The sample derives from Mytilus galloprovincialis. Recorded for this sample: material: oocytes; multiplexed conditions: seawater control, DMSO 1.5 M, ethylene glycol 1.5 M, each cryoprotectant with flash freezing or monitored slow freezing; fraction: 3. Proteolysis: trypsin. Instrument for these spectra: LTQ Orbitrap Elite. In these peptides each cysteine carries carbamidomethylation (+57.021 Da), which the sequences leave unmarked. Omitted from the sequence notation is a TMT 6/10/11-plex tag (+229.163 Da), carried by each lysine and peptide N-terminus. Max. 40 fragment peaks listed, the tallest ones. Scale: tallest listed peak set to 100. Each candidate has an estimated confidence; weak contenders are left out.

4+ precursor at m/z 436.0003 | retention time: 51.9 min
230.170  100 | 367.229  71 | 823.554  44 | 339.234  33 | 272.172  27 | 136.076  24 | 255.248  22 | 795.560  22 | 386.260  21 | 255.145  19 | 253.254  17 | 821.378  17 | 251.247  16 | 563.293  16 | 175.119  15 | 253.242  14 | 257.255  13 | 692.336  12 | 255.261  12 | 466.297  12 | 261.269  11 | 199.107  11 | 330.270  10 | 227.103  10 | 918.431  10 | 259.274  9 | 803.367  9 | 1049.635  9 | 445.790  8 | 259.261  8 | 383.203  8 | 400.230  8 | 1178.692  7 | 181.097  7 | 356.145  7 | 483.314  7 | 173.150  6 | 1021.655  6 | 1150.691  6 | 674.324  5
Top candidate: HVKPEEYQPR, probability 0.99
Elemental formula: C73[13C]8H127N19[15N]2O21 | Precursor mass error: -0.2 ppm | Intensity explained: 71% | Protein: Actin-modulator (MGAL_10B052904, A0A8B6HHG6) | Protein positions: 157-166 | Observed mass: 1739.972 Da | Order taken from the database: none
Labelled peaks: 230.170 -> intact tag, 367.229 -> b1, 823.554 -> b3, 339.234 -> a1, 272.172 -> y2, 136.076 -> imm. Y, 795.560 -> a3, 255.145 -> y2-NH3, 821.378 -> y6, 563.293 -> y4, 175.119 -> y1, 692.336 -> y5, 466.297 -> b2, 199.107 -> int. PE-CO, 227.103 -> int. PE, 918.431 -> y7, 803.367 -> y6-H2O, 383.203 -> y3-NH3, 400.230 -> y3, 1178.692 -> b6, 356.145 -> int. PEE, 1150.691 -> a6, 674.324 -> y5-H2O